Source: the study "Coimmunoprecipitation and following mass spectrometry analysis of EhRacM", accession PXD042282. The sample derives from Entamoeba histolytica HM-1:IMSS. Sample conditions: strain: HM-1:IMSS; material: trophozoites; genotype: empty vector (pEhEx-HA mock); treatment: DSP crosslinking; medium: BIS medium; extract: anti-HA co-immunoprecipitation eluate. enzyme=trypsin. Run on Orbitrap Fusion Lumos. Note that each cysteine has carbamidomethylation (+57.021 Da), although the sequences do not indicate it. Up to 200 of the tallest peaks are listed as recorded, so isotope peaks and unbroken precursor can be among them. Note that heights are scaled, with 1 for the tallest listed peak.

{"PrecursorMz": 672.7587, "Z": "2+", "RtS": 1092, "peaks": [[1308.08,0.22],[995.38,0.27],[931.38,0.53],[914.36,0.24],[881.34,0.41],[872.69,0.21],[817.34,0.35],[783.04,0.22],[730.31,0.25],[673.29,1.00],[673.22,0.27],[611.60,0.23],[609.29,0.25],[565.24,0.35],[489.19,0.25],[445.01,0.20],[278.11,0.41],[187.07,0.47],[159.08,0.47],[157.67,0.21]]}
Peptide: GEYNSNDNEM[+15.9949]R
Confidence: 0.90
Mods: oxidation on M10 | Elemental formula: C51H77N17O24S | Calculated monoisotopic mass: 1343.5048 Da | Cleavages seen: 4 of 10 | Order not fixed by the main ion series: G1-E2, S5-D7, N8-R11
Identified fragments:
- 159.08: a2
- 187.07: b2
- 278.11: int(YN)
- 489.19: y8-H2O++
- 565.24: y4
- 730.31: y6-CH4SO
- 817.34: y7-CH4SO
- 881.34: y7
- 931.38: y8-CH4SO
- 995.38: y8